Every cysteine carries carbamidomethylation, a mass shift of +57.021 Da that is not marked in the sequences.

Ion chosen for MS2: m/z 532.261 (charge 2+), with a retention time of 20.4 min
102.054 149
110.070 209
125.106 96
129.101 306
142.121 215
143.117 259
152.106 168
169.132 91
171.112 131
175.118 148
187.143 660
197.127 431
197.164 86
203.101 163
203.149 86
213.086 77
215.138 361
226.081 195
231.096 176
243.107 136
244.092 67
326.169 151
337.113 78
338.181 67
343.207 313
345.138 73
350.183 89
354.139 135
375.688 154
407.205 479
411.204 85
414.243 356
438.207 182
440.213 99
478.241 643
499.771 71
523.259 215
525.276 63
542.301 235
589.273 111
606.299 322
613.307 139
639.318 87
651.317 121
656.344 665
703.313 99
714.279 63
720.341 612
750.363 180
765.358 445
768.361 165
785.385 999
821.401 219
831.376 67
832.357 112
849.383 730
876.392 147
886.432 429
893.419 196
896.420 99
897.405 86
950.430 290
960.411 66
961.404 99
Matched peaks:
ion	m/z
y(1) +R[+28.0313]	203.15
y(2) +M[+15.9949]	350.18
y(3) +G	407.21
y(4) +A	478.24
y(5) +Q	606.30
y(6) +N	720.34
y(7) +E	849.38
y(8) +T	950.43
b(2) +LT	215.14
y(3)-CH4SO	343.21
y(4)-CH4SO	414.24
y(5)-CH4SO	542.30
y(5)-NH3	589.27
y(6)-CH4SO	656.34
y(6)-NH3	703.31
y(7)-CH4SO	785.39
y(7)-H2O	831.38
y(7)-NH3	832.36
y(8)-CH4SO	886.43
b(2)-H2O	197.13
b(3)-H2O	326.17
b(4)-H2O	440.21
a(2)	187.14
p-H2O++	523.26
internal TEN	345.14
imm E	102.05
ID: LTENQAGM[+15.9949]R[+28.0313] (90%)
Formula: C42H74N14O16S; Monoisotopic mass: 1062.5128 Da; Bond coverage: 8 of 8; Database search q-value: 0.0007; Source protein: 6-phosphogluconate dehydrogenase, decarboxylating (Fjoh_4799, A5FAH3); Location: 398-406; Organism: Flavobacterium johnsoniae; Observed mass: 1062.507 Da; Residues whose order the peaks leave open: none

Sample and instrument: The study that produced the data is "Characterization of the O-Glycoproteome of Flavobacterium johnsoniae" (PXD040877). Species of origin: Flavobacterium johnsoniae UW101. The sample: strain: UW101; material: soluble fraction; extract: SDS-PAGE gel bands, trypsin digest. The proteins were cleaved with trypsin. Spectrometer: Orbitrap Fusion Lumos.